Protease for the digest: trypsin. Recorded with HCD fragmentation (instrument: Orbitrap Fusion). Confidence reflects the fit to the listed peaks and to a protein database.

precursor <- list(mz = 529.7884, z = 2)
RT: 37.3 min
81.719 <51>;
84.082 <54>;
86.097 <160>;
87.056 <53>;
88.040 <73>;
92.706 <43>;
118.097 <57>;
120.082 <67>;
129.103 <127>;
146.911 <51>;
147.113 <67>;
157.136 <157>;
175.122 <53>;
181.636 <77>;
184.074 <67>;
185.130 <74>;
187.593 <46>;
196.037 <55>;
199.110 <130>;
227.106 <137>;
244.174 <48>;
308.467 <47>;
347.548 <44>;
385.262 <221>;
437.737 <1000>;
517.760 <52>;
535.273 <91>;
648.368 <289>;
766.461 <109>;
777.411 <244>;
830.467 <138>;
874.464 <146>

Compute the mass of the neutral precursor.
In daltons, 1057.562, from (m/z − 1.00728) × 2.

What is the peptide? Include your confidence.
{"LAPEIDATTK": "99%"}

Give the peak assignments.
147.11 y1, 535.27 y5, 648.37 y6, 777.41 y7, 874.46 y8, 437.74 y8^2+, 185.13 b2, 129.10 y1-18, 157.14 a2, 199.11 internal PE-28, 227.11 internal PE, 84.08 imm(K-17), 86.10 imm(L/I), 88.04 imm(D)

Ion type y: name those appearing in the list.
y1, y5, y6, y7 and y8.